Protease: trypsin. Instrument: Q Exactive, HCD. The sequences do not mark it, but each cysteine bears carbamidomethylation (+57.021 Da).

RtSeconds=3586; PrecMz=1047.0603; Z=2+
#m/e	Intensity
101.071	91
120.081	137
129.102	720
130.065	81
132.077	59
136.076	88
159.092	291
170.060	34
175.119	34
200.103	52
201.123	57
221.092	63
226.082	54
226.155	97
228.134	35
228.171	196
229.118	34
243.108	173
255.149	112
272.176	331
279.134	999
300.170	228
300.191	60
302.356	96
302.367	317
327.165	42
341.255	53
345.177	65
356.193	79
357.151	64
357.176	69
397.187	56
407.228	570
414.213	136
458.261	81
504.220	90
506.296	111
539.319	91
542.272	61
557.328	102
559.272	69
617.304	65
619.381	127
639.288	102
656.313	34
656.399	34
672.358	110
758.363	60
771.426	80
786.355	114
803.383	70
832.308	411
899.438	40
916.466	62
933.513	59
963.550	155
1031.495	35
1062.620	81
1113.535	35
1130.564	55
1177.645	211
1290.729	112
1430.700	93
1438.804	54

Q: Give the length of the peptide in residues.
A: 18 residues in total.

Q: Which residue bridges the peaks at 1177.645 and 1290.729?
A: They sit 113.084 apart, and that matches leucine or isoleucine (L/I) (residue mass 113.084).

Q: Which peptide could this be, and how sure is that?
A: {"WLNQNFIDVGTSVIVKPY": "99%"}

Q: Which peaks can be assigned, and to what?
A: {"immonium Q": 101.071, "immonium F": 120.081, "immonium Y": 136.076, "immonium W": 159.092, "internal ID-CO": 201.123, "internal KP": 226.155, "internal LN": 228.134, "internal VK": 228.171, "internal ID": 229.118, "internal NQ": 243.108, "a2": 272.176, "y2": 279.134, "b2": 300.170, "internal SVI": 300.191, "internal IVK": 341.255, "internal VGTS": 345.177, "internal LNQ": 356.193, "internal NQN": 357.151, "b3-NH3": 397.187, "y3": 407.228, "b3": 414.213, "internal NQNF": 504.220, "y4": 506.296, "b4": 542.272, "y5": 619.381, "b5-NH3": 639.288, "b5": 656.313, "b6-NH3": 786.355, "b6": 803.383, "b7-NH3": 899.438, "b7": 916.466, "y9": 963.550, "b8": 1031.495, "y10": 1062.620, "b9-NH3": 1113.535, "b9": 1130.564, "y11": 1177.645, "y12": 1290.729}

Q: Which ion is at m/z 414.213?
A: What appears at m/z 414.213 is b3, namely the first 3 residues (WLN), charge 1+.